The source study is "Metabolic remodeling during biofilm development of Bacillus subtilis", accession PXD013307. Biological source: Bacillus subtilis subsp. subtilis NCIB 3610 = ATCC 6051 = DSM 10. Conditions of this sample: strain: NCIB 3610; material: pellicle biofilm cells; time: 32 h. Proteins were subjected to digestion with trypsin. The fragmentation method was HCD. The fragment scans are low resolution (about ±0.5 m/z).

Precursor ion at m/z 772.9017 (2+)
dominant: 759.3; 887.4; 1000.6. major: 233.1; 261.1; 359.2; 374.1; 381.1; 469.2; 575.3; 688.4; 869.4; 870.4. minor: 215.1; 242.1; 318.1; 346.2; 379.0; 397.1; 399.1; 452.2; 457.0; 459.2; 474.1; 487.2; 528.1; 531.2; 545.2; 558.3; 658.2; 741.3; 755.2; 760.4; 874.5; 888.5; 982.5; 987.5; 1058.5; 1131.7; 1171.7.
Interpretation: AQMT[-18.0106]MIQAITDALR - 0.85
PTMs: dehydration on T4
Elemental formula: C65H113N19O20S2
Calculated mass: 1543.7851 Da
Mass error: +2.4 ppm
Intensity explained: 54%
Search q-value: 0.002
Protein's organism: Bacillus subtilis
Measured neutral mass: 1543.789 Da
Peak labels:
359.2: y3
397.1: b4-NH3
474.1: y4
528.1: b5-NH3
545.2: b5
558.3: y5-NH3
575.3: y5
658.2: b6
688.4: y6
759.3: y7
760.4: y7 isotope
870.4: y8-NH3
887.4: y8
888.5: y8 isotope
982.5: y9-H2O
1000.6: y9
1131.7: y10